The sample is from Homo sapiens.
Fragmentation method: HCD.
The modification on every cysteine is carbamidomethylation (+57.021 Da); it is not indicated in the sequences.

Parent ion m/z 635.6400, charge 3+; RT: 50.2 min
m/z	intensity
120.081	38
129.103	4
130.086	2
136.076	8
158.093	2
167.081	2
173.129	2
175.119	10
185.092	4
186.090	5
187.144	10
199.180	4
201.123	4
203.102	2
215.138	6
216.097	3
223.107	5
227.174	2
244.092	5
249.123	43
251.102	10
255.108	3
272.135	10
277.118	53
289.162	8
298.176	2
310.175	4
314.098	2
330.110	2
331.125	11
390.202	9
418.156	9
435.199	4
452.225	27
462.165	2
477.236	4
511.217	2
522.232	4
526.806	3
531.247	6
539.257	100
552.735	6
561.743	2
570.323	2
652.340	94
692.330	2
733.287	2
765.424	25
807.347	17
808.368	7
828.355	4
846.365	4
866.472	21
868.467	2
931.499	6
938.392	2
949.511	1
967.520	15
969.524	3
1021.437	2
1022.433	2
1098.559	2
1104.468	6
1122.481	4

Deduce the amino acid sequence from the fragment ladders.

Since the precursor at m/z 635.6400 has charge 3+, its neutral mass is 1903.898 Da.

Take water plus a proton (19.018) as the start and read the y series from the C-terminus:
y1 175.119: +156.101 = R
y2 289.162: +114.043 = N
y3 452.225: +163.063 = Y
y4 539.257: +87.032 = S
y5 652.340: +113.083 = L/I
y6 765.424: +113.084 = L/I
y7 866.472: +101.048 = T
y8 967.520: +101.048 = T
y9 1098.559: +131.039 = M
Last y ion to MH+: 806.35 = a gap of unknown composition

b ladder, starting at 1.007 for a proton, read from the N-terminus:
b2 277.118: +276.111 = possibly E + F
b3 390.202: +113.084 = L/I
b4 477.236: +87.034 = S
b6 692.330: +215.094 = possibly N + T, or Q + S
b7 807.347: +115.017 = D
b8 938.392: +131.045 = M

Sequence with mass gaps: [gap 276.111]LS[gap 215.094]DMTTLLSYNR. Any L could be I.

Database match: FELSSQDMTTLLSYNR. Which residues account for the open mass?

The gap of 276.111 is FE, calculated 276.111.
The gap of 215.094 is SQ, calculated 215.091.
Total: 1903.899 Da calculated, 1903.898 Da from the precursor.

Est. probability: 99%
Assignments: F immonium 120.081; Y immonium 136.076; y1-NH3+ 158.093; int. LS-CO 173.129; y1+ 175.119; int. TT-H2O 185.092; int. TL-CO 187.144; int. LL-CO 199.180; int. LS 201.123; int. TT 203.102; int. TL 215.138; int. SQ 216.097; int. SY-CO 223.107; int. LL 227.174; int. QD 244.092; a2+ 249.123; int. SY 251.102; y2-NH3+ 272.135; b2+ 277.118; y2+ 289.162; int. SQD 331.125; b3+ 390.202; int. SSQD 418.156; y3-NH3+ 435.199; y3+ 452.225; int. SQDM 462.165; b4+ 477.236; y4-NH3+ 522.232; y4+ 539.257; y5+ 652.340; b6+ 692.330; y6+ 765.424; b7+ 807.347; y7+ 866.472; b8+ 938.392; y8-H2O+ 949.511; y8+ 967.520; b9-H2O+ 1021.437; b9-H2O+ iso1 1022.433; y9+ 1098.559; b10-H2O+ 1122.481